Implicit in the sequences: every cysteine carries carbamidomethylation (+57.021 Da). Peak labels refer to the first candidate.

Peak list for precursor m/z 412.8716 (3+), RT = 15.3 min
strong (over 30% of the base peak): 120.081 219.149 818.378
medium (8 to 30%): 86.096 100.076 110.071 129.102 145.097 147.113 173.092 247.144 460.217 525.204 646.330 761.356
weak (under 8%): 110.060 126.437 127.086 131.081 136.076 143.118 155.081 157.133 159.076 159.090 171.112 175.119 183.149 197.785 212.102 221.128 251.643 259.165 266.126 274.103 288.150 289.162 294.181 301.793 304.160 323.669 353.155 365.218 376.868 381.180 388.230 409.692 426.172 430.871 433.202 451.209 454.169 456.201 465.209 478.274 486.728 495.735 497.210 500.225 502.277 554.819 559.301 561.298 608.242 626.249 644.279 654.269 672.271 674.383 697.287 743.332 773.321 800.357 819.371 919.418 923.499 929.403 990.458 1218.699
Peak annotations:
147.113  y1 +K
294.181  y2 +F
365.218  y3 +A
502.277  y4 +H
251.643  y4^2
559.301  y5 +G
646.330  y6 +S
323.669  y6^2
761.356  y7 +D
381.180  y7^2
818.378  y8 +G
409.692  y8^2
919.418  y9 +T
460.217  y9^2
990.458  y10 +A
495.735  y10^2
247.144  b2 +FV
129.102  y1-18
451.209  y9-18^2
486.728  y10-18^2
219.149  a2
131.081  TG-28 internal
143.118  VA-28 internal
145.097  AT-28 internal
155.081  AT-18 internal
159.076  TG internal
171.112  VA internal
173.092  AT internal
266.126  GHA internal
274.103  TGD internal
353.155  SGHA internal
110.071  imm. H
120.081  imm. F
Leading candidate: FVATGDSGHAFK (firm, 99%)
Modifications: none | Chemical formula: C56H81N15O17 | Monoisotopic mass: 1235.5935 Da | Matched intensity: 75% | Backbone bonds with an ion: 10 of 11 | Protein match: FAD dependent oxidoreductase domain-containing protein (SMACR_03406, A0A8S8ZWL2) | Species: Sordaria macrospora | Observed mass: 1235.593 Da | Specificity: one end was not made by the enzyme

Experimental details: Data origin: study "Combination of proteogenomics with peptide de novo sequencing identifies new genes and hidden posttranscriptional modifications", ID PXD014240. Organism(s): Sordaria macrospora. Sample conditions: strain: R19027 (wild type); genotype: wild type; genome: PRJNA391581; material: mycelium; time: 7 days; medium: BMM liquid medium; method: trypsin digestion, pH 8. The protease here was trypsin.